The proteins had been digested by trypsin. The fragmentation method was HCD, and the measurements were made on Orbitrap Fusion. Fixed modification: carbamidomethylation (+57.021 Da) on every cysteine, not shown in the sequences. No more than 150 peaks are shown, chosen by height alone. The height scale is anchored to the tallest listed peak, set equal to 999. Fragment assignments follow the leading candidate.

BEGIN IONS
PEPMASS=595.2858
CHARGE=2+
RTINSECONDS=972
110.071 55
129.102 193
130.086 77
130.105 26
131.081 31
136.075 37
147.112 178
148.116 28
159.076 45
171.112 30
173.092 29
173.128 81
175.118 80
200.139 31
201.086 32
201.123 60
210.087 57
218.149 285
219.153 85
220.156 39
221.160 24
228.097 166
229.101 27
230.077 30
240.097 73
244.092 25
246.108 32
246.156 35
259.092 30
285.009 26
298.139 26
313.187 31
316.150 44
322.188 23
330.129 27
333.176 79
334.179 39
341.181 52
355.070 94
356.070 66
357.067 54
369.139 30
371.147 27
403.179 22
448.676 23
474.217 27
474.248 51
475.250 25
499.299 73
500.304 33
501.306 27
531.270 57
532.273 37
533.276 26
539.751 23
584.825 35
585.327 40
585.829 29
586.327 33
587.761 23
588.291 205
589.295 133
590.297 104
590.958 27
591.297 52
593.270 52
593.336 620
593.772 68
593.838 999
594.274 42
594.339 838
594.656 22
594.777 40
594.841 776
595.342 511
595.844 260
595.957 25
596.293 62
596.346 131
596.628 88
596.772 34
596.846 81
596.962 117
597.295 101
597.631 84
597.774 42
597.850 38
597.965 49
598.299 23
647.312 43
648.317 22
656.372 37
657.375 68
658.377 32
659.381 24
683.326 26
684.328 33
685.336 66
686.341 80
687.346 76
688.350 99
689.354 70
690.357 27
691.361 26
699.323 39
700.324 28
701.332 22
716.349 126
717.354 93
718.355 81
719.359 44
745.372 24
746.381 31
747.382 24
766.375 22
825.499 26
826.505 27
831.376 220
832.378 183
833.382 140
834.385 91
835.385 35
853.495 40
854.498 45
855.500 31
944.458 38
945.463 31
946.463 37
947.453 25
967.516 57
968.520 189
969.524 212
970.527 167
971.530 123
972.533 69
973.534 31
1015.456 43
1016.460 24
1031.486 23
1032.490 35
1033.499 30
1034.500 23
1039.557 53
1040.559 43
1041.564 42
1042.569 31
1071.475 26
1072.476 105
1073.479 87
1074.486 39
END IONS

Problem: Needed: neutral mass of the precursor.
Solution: The value is 1188.557 Da, the product of (m/z − 1.00728) and 2.

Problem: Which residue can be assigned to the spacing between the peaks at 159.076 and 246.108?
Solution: It works out to 87.032, which fits serine (S) (residue mass 87.032).

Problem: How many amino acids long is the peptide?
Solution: Residues: 12.

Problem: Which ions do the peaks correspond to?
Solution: 175.118 = y(1) +R | 246.156 = y(2) +A | 474.248 = y(4) +PM | 531.270 = y(5) +G | 588.291 = y(6) +G | 716.349 = y(7) +Q | 831.376 = y(8) +D | 944.458 = y(9) +L | 1031.486 = y(10) +S | 159.076 = b(2) +AS | 246.108 = b(3) +S | 474.217 = b(5) +LD | 1015.456 = b(11) | 699.323 = y(7)-NH3 | 228.097 = b(3)-H2O | 341.181 = b(4)-H2O | 131.081 = a(2) | 298.139 = internal SLD-H2O | 316.150 = internal SLD | 403.179 = internal SSLD | 229.101 = b(3)-H2O iso1 | 475.250 = y(4) iso1 | 532.273 = y(5) iso1 | 533.276 = y(5) iso2 | 589.295 = y(6) iso1 | 590.297 = y(6) iso2 | 591.297 = y(6) iso3 | 700.324 = y(7)-NH3 iso1 | 701.332 = y(7)-NH3 iso2 | 717.354 = y(7) iso1 | 718.355 = y(7) iso2 | 719.359 = y(7) iso3 | 832.378 = y(8) iso1 | 833.382 = y(8) iso2 | 834.385 = y(8) iso3 | 945.463 = y(9) iso1 | 1016.460 = b(11) iso1

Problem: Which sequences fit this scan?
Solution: ASSLDQGGPMAR (prob. 0.99)

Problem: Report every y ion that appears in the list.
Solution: y1, y2, y4, y5, y6, y7, y8, y9 and y10.